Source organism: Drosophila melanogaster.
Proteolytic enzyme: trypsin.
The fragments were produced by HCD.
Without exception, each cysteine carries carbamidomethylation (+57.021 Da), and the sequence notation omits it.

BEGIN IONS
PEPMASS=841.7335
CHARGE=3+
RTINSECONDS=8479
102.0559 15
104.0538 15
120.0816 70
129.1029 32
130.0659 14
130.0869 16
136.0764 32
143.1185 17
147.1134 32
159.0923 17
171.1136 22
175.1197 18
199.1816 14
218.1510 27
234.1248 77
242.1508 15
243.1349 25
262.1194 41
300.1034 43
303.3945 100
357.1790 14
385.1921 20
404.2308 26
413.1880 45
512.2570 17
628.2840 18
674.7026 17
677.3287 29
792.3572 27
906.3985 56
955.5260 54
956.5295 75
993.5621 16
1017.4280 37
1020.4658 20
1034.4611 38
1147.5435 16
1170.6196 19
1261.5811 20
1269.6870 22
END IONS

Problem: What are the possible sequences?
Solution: {"NFSADSVEGILENLQNDGSEWAK": "high, 99%"}

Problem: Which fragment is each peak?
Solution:
| m/z | ion |
|---|---|
| 102.0559 | imm. E |
| 120.0816 | imm. F |
| 129.1029 | y1-18 |
| 130.0869 | y1-17 |
| 143.1185 | internal GI-28 |
| 147.1134 | y1 |
| 159.0923 | imm. W |
| 171.1136 | internal GI |
| 218.1510 | y2 |
| 234.1248 | a2 |
| 242.1508 | internal LQ |
| 243.1349 | internal LE |
| 262.1194 | b2 |
| 357.1790 | internal LEN |
| 404.2308 | y3 |
| 677.3287 | y6 |
| 792.3572 | y7 |
| 906.3985 | y8 |
| 1017.4280 | y9-17 |
| 1020.4658 | b10 |
| 1034.4611 | y9 |
| 1147.5435 | y10 |
| 1261.5811 | y11 |

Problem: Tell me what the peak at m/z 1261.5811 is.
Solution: Assignment for m/z 1261.5811: y11, i.e. the last 11 residues (NLQNDGSEWAK), charge 1+.

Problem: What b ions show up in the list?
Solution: b2 and b10.